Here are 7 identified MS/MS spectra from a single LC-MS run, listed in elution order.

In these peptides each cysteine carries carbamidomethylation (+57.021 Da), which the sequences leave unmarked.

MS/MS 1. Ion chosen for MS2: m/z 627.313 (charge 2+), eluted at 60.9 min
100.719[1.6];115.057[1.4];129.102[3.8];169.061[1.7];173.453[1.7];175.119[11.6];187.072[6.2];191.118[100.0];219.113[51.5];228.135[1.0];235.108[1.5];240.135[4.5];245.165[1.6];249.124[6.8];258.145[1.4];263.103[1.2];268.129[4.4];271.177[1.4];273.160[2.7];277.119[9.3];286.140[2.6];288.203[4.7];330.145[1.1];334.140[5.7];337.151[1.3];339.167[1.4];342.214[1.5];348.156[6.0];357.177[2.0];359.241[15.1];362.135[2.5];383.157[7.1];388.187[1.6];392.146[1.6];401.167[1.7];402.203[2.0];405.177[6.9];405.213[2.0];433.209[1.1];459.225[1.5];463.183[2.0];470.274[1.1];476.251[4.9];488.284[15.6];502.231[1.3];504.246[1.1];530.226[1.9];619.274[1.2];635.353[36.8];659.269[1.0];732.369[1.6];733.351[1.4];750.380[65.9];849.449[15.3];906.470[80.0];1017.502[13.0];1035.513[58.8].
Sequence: AFEGVDFEALR (almost certain, 99%)
Annotated peaks: 191.118 (a2); 906.470 (y8); 750.380 (y6); 1035.513 (y9); 219.113 (b2); 635.353 (y5); 488.284 (y4); 849.449 (y7); 359.241 (y3); 1017.502 (y9-H2O); 175.119 (y1); 277.119 (FE internal); 405.177 (b4); 249.124 (FE-CO internal); 187.072 (EG internal); 348.156 (b3); 334.140 (FEG internal); 476.251 (a5); 288.203 (y2); 268.129 (EGV-H2O internal); 286.140 (EGV internal); 463.183 (DFEA internal); 401.167 (EGVD internal); 169.061 (EG-H2O internal); 392.146 (DFE internal); 732.369 (y6-H2O); 235.108 (DF-CO internal); 342.214 (y3-NH3); 271.177 (y2-NH3); 733.351 (y6-NH3); 263.103 (DF internal); 619.274 (b6); 504.246 (b5); 330.145 (b3-H2O); 470.274 (y4-H2O); 433.209 (FEGV internal)

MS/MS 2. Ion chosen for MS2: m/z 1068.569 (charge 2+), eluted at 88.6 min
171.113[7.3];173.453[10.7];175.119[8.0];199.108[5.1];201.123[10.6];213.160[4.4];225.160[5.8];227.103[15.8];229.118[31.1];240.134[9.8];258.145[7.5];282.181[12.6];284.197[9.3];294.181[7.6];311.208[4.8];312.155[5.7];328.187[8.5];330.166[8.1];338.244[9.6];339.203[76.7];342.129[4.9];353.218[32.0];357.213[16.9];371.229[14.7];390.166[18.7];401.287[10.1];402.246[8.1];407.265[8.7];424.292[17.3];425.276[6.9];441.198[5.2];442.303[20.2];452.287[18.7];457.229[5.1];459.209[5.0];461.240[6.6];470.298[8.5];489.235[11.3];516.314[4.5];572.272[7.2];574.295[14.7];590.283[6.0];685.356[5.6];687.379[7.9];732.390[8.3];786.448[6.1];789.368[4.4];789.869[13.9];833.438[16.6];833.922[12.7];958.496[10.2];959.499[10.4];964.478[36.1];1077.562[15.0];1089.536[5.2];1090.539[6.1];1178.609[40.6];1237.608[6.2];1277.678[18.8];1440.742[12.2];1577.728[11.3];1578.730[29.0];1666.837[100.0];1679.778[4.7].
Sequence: LGLSVPEYVTIMTSEDIIR (almost certain, 99%)
Annotated peaks: 1666.837 (y14); 1178.609 (y10); 964.478 (y8); 353.218 (b4-H2O); 442.303 (a5); 1277.678 (y11); 452.287 (b5-H2O); 390.166 (PEY internal); 357.213 (GLSV internal); 833.438 (y7); 227.103 (PE internal); 1077.562 (y9); 371.229 (b4); 833.922 (y14++); 1440.742 (y12); 489.235 (VPEY internal); 201.123 (LS internal); 401.287 (y3); 240.134 (GLS-H2O internal); 284.197 (b3); 470.298 (b5); 732.390 (y6); 175.119 (y1); 258.145 (GLS internal); 171.113 (b2); 590.283 (PEYVT internal); 199.108 (PE-CO internal); 516.314 (y4)
Likely co-fragmented peptide: VEVETPEDFMGDVIGDLNR [z=2] - 229.118 (b2); 328.187 (b3); 402.246 (y3); 457.229 (b4); 574.295 (y5); 687.379 (y6); 786.448 (y7); 958.496 (y9); 1089.536 (y10); 1577.728 (y14)

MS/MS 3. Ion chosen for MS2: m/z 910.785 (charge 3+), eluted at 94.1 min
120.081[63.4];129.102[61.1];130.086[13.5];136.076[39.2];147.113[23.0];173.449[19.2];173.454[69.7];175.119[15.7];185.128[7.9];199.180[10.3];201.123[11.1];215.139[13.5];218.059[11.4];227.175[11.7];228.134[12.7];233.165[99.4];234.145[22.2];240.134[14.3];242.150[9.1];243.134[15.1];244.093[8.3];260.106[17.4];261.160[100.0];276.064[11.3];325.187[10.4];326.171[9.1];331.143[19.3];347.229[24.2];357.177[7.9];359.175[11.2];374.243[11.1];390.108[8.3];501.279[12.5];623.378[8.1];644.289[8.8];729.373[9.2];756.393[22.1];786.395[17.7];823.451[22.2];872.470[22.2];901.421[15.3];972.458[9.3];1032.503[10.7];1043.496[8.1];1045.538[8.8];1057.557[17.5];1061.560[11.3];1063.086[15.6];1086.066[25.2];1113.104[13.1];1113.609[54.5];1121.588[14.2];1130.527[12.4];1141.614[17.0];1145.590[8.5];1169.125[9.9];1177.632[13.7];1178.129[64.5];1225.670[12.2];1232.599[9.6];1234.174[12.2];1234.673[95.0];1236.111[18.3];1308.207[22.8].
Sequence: VCDNAGGIEEAILDKIFEPYFTTK (highly likely, 90%)
Annotated peaks: 120.081 (immonium F); 129.102 (y1-H2O); 136.076 (immonium Y); 1086.066 (y19++); 147.113 (y1); 756.393 (y6); 1236.111 (y22++); 1057.557 (y18++); 260.106 (b2); 1121.588 (y20++); 130.086 (y1-NH3); 1032.503 (y8); 1145.590 (y9)
Likely co-fragmented peptide: IFLETDNAIKEALKFEELYILSK [z=3] - 234.145 (y2); 261.160 (b2); 347.229 (y3); 374.243 (b3); 623.378 (y5); 1141.614 (y9)

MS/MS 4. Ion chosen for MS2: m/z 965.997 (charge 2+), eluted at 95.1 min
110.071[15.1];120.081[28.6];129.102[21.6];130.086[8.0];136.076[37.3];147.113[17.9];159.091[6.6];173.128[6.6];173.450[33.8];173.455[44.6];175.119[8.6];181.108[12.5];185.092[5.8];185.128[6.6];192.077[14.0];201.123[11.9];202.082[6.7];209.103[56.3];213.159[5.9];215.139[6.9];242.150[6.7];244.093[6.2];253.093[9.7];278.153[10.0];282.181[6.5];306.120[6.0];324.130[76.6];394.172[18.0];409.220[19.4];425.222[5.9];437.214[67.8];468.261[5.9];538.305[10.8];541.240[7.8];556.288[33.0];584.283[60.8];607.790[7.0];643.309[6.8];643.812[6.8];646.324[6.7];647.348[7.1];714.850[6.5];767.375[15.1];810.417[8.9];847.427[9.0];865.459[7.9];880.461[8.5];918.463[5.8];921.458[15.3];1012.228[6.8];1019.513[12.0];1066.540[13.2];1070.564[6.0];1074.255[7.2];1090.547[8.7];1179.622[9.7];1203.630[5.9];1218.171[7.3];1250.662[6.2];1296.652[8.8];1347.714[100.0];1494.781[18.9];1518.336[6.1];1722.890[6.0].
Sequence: AHDLFPALWINDLFMK (almost certain, 99%)
Annotated peaks: 1347.714 (y11); 324.130 (b3); 437.214 (b4); 584.283 (b5); 209.103 (b2); 556.288 (a5); 120.081 (immonium F); 129.102 (y1-H2O); 409.220 (a4); 1494.781 (y12); 147.113 (y1); 110.071 (immonium H); 767.375 (y6); 1066.540 (y8); 181.108 (a2); 538.305 (y4); 278.153 (y2); 1179.622 (y9); 253.093 (HD internal); 880.461 (y7); 130.086 (y1-NH3); 865.459 (b8); 185.128 (AL internal); 159.091 (immonium W); 282.181 (PAL internal); 1250.662 (y10); 306.120 (b3-H2O); 1722.890 (y14); 468.261 (PALW internal); 425.222 (y3)

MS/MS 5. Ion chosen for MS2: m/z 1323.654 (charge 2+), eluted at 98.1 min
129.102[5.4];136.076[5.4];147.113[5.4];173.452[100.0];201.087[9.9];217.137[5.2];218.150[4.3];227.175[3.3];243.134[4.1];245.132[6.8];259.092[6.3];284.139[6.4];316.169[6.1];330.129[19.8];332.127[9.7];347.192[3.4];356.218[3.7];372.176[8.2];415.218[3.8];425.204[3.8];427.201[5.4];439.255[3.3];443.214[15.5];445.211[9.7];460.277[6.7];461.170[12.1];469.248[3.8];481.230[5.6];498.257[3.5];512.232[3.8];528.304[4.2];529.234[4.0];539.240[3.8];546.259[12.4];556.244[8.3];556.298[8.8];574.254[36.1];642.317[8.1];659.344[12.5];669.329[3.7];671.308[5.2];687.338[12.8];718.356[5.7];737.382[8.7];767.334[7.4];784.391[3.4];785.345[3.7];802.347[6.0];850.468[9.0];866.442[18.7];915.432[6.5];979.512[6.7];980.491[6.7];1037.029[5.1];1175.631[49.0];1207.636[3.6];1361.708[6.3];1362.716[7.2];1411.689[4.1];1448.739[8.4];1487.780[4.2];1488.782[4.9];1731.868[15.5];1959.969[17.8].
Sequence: LMAEEIPMPWSWPVEINYLEAK (almost certain, 99%)
Annotated peaks: 1175.631 (y10); 574.254 (b5); 330.129 (AEE internal); 866.442 (y14++); 1959.969 (y16); 1731.868 (y14); 443.214 (AEEI internal); 687.338 (b6); 659.344 (a6); 546.259 (a5); 461.170 (MAEE internal); 201.087 (AE internal); 445.211 (b4); 332.127 (MAE internal); 850.468 (y7); 737.382 (y6); 1448.739 (y12); 556.244 (b5-H2O); 372.176 (EEI internal); 1362.716 (y11 isotope); 245.132 (b2); 979.512 (y8); 460.277 (y4); 980.491 (y16++); 915.432 (b8); 284.139 (PW internal); 1361.708 (y11); 259.092 (EE internal); 316.169 (b3); 427.201 (b4-H2O); 136.076 (immonium Y); 147.113 (y1); 129.102 (y1-H2O); 217.137 (a2); 1037.029 (y17++); 218.150 (y2); 243.134 (EI internal); 512.232 (PMPW internal); 785.345 (PMPWSW internal); 669.329 (b6-H2O); 784.391 (b7); 347.192 (y3); 439.255 (PVEI internal)

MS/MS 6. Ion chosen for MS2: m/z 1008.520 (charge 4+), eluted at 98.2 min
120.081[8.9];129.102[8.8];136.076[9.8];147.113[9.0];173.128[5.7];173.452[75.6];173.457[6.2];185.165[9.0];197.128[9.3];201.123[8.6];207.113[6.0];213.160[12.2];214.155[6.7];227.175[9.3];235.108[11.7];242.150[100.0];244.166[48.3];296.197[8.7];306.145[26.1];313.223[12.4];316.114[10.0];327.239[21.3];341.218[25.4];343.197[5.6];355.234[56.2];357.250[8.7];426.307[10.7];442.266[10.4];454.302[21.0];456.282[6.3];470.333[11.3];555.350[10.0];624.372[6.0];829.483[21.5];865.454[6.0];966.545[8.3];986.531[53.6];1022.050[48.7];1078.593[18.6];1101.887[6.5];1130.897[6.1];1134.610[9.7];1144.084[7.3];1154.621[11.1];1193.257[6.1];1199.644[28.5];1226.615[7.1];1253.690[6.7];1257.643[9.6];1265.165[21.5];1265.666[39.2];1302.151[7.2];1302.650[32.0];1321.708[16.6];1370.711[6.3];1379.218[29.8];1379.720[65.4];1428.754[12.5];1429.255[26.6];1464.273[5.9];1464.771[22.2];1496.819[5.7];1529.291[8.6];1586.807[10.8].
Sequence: GAIIVTSSMDEAVDLMNQIAPEHLEIVTSHPFDLLPK (almost certain, 99%)
Annotated peaks: 242.150 (b3); 1379.720 (y24++ isotope); 355.234 (b4); 986.531 (y17++); 1022.050 (y18++); 244.166 (y2); 1265.666 (y22++ isotope); 1379.218 (y24++); 1199.644 (y21++); 1429.255 (y25++ isotope); 1265.165 (y22++); 829.483 (y7); 327.239 (a4); 454.302 (b5); 1078.593 (y19++); 1321.708 (y23++); 1428.754 (y25++); 213.160 (IV internal); 470.333 (y4); 1154.621 (y10); 426.307 (a5); 316.114 (DEA internal); 555.350 (b6); 227.175 (II internal); 147.113 (y1); 185.165 (IV-CO internal); 120.081 (immonium F); 129.102 (y1-H2O); 357.250 (y3); 201.123 (VT internal); 966.545 (y8); 1253.690 (y11); 214.155 (a3); 1370.711 (y24-NH3++); 1193.257 (y32+++); 624.372 (b7-H2O); 1464.273 (y26++); 173.128 (VT-CO internal)

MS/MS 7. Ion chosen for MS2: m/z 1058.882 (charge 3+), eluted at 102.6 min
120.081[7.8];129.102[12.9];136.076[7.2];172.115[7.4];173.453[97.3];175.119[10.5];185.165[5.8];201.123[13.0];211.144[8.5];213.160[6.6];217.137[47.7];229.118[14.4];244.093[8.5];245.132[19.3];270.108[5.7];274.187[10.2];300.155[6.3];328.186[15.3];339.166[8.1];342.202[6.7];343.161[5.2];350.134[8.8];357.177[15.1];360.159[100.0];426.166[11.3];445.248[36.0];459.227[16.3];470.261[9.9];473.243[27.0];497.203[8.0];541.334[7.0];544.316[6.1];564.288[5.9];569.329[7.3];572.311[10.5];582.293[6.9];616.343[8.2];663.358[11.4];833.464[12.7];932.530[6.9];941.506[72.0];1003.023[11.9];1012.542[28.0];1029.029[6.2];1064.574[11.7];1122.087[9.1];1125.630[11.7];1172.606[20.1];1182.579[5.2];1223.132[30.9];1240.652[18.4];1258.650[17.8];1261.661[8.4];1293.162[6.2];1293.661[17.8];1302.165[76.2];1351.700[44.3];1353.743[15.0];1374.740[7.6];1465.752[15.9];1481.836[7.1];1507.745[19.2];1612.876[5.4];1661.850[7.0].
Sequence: MIDIVSATTDTVDSLMKLDLAPEVNVEVR (almost certain, 99%)
Annotated peaks: 360.159 (b3); 1302.165 (y24++); 941.506 (y8); 217.137 (a2); 1351.700 (y25++); 445.248 (a4); 1223.132 (y22++); 1012.542 (y9); 473.243 (b4); 1172.606 (y21++); 245.132 (b2); 1240.652 (y11); 1258.650 (y23++); 1293.661 (y24-NH3++); 1465.752 (y27++); 328.186 (DIV internal); 1353.743 (y12); 229.118 (ID internal); 201.123 (TV internal); 1125.630 (y10); 1064.574 (y19++); 572.311 (b5); 175.119 (y1); 274.187 (y2); 1122.087 (y20++); 616.343 (y5); 1481.836 (y13); 342.202 (IDI internal); 213.160 (IV internal); 300.155 (DLA internal); 1293.162 (y24-H2O++); 544.316 (a5); 185.165 (IV-CO internal); 1612.876 (y14); 343.161 (EVN internal)
Likely co-fragmented peptide: IPVFGETLDDVVGIVFNQR [z=2] - 211.144 (b2); 564.288 (y4); 663.358 (y5); 833.464 (y7); 932.530 (y8); 1261.661 (y11); 1374.740 (y12); 1661.850 (y15)

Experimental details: Species in the dataset: Sulfurospirillum multivorans and Sulfurospirillum cavolei NBRC 109482. Recorded for this sample: material: cells; extract: crude extract, short SDS gel cleanup. Digest: trypsin. Spectra were acquired by HCD fragmentation; the instrument was Orbitrap Fusion.